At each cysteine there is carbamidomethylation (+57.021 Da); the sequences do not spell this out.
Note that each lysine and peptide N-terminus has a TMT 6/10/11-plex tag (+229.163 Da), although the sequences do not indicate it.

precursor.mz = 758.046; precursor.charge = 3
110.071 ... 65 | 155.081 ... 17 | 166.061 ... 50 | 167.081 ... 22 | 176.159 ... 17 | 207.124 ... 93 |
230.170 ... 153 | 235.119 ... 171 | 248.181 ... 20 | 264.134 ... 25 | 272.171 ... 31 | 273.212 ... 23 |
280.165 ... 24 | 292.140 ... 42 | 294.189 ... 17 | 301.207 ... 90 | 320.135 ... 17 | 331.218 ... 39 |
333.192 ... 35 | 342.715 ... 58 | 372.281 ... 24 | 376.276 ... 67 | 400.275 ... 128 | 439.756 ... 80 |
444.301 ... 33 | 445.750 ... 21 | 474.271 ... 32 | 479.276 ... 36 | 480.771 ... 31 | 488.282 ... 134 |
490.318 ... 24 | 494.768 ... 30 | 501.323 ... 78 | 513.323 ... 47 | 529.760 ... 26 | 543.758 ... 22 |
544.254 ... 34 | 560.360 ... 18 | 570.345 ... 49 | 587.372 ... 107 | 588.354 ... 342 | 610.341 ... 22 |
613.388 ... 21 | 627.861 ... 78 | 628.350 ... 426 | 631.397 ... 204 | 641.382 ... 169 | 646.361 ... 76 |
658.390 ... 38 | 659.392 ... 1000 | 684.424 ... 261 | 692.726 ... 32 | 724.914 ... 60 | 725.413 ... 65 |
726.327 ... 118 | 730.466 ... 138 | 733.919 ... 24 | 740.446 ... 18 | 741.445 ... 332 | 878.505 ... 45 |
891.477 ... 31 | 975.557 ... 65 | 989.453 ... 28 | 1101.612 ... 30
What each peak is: 110.071: imm H; 230.170: tag ion; 292.140: internal-PHG; 294.189: y(3)(2+); 331.218: b(1); 342.715: y(4)(2+); 376.276: y(1); 439.756: y(6)(2+); 444.301: b(2); 488.282: y(7)(2+); 490.318: y(2); 513.323: b(3)-98; 570.345: y(3)-17; 587.372: y(3); 627.861: y(10)-98(2+); 628.350: b(4)-98; 684.424: y(4); 724.914: y(12)-98(2+); 725.413: y(12)-98(2+) iso1; 726.327: b(4); 741.445: y(5); 878.505: y(6); 975.557: y(7); 989.453: b(7)-98
Top candidate: TLS(+79.97)DPPS(+79.97)PLPHGPPNK
Reliability: very strong
Alternative assignments: n/a
Mods: phosphorylation on S3 and phosphorylation on S7; Matched intensity: 42%; Bond coverage: 10 of 15; Observed mass: 2271.116 Da

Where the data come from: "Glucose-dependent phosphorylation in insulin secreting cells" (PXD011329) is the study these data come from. The sample derives from Rattus norvegicus. Sample details: strain: INS-1E; material: cell lysate; medium: Krebs-Ringer bicarbonate HEPES buffer; extract: TiO2 phosphopeptide-enriched; multiplexed conditions: high glucose 16.7 mM and low glucose 2.5 mM at 5, 30 and 60 min. The digest was prepared with trypsin. Instrument | LTQ Orbitrap Elite.